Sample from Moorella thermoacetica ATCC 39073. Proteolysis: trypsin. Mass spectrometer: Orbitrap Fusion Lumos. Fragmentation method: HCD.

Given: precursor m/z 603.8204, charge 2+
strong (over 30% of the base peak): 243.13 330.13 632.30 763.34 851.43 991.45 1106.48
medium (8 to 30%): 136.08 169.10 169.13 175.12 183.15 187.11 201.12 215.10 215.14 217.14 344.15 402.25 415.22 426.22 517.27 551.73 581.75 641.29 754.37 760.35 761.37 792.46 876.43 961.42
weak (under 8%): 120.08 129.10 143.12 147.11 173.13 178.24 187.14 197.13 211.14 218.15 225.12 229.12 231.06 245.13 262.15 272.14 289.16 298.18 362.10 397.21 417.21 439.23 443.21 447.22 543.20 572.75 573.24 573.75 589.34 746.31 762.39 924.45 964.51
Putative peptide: ELIPLSDTYR
Confidence in the match: firm
Next best: none found
Modified residues: none | Molecular formula: C54H87N13O18 | Calculated monoisotopic mass: 1205.6292 Da | Error: -2.4 ppm | Backbone bonds with an ion: 6 of 9 | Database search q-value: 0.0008 | Protein: 2-hydroxyglutaryl-CoA dehydratase, D-component (Moth_1418, Q2RIK8) | Residues: 8-17 | Organism: Moorella thermoacetica | Observed mass: 1205.626 Da
What each peak is: 136.08 is Y immonium, 175.12 is y1, 215.14 is a2, 225.12 is b2-H2O, 243.13 is b2, 298.18 is int PLS, 417.21 is y7-H2O++, 426.22 is y7++, 439.23 is y3, 641.29 is y5, 754.37 is y6, 851.43 is y7, 964.51 is y8
Apparently also in the isolation window: VDDLMDDLNR, 2+, precursor 603.28. Ions: 215.10 is b2, 289.16 is y2, 330.13 is b3, 402.25 is y3, 443.21 is b4, 517.27 is y4, 632.30 is y5, 763.34 is y6, 876.43 is y7, 991.45 is y8, 1106.48 is y9